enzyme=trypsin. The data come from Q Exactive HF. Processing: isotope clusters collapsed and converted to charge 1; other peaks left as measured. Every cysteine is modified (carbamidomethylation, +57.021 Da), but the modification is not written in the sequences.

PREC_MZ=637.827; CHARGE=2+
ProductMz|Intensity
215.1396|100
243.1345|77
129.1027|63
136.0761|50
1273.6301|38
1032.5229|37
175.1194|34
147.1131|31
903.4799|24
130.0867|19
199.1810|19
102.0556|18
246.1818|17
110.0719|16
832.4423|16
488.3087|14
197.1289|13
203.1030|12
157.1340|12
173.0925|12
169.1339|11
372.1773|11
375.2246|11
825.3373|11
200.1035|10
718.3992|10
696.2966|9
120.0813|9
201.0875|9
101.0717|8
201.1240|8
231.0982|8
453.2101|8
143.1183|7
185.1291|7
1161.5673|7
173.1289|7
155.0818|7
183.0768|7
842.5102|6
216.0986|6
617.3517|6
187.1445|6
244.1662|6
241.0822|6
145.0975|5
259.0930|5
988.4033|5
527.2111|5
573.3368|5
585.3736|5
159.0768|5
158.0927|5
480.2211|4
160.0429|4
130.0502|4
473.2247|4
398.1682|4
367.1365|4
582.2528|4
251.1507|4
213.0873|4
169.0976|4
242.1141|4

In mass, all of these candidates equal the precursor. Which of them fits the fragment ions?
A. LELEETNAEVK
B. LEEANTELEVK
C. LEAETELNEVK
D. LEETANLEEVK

B, namely LEEANTELEVK. How many b and y ions match? 6 for A, 12 for B, 7 for C and 10 for D.

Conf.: near certain, 99%
Fragment assignments:
147.1131: y(1)+
246.1818: y(2)+
375.2246: y(3)+
488.3087: y(4)+
617.3517: y(5)+
718.3992: y(6)+
832.4423: y(7)+
903.4799: y(8)+
1032.5229: y(9)+
1161.5673: y(10)+
243.1345: b(2)+
372.1773: b(3)+
129.1027: y(1)-H2O+
130.0867: y(1)-NH3+
215.1396: a(2)+
173.0925: int(EA-CO)
183.0768: int(EA-H2O)
201.0875: int(EA)
203.1030: int(TE-CO)
213.0873: int(TE-H2O)
216.0986: int(NT)
231.0982: int(TE)
241.0822: int(EE-H2O)
259.0930: int(EE)
473.2247: int(TELE)
102.0556: imm. E